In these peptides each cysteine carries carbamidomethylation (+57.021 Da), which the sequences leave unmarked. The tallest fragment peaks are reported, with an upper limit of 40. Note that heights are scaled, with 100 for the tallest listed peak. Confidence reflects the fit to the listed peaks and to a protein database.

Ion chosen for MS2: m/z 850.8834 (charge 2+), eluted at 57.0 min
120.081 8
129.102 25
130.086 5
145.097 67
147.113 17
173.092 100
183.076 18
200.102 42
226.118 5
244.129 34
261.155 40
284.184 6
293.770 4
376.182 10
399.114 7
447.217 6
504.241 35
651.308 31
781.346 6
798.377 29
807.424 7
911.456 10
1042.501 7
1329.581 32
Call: TAAQDGDMIFFGADNK
Chance of being right: 99%
Modifications: none
Precursor mass error: +0.6 ppm
Share of listed intensity explained: 92%
Backbone bonds with an ion: 12 of 15
Taxon: Escherichia coli
Neutral mass: 1699.752 Da
Stretches of unproven order: T1-A2, D5-D7
Ion assignments: {"y1": 147.113, "y2": 261.155, "y3": 376.182, "y4": 447.217, "y5": 504.241, "y6": 651.308, "y7": 798.377, "y8": 911.456, "y9": 1042.501, "y12": 1329.581, "b2": 173.092, "b3": 244.129, "y1-H2O": 129.102, "y1-NH3": 130.086, "y7-NH3": 781.346, "b3-H2O": 226.118, "a2": 145.097, "int AQ": 200.102, "F immonium": 120.081}

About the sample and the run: Source organism: Escherichia coli. The study compares the proteome and transcriptome of Escherichia coli grown at 37°C and at febrile 42°C to explain why motility drops at high temperature. Proteomes were measured by data-independent acquisition, with a project-specific spectral library built from a pooled peptide sample split into high-pH fractions. Sample details: run type: fraction series; material: cells; pool: peptides of all growth temperatures (37°C and 42°C); extract: high pH reversed-phase peptide fraction. The protease used was trypsin. Analysis was carried out on Q Exactive.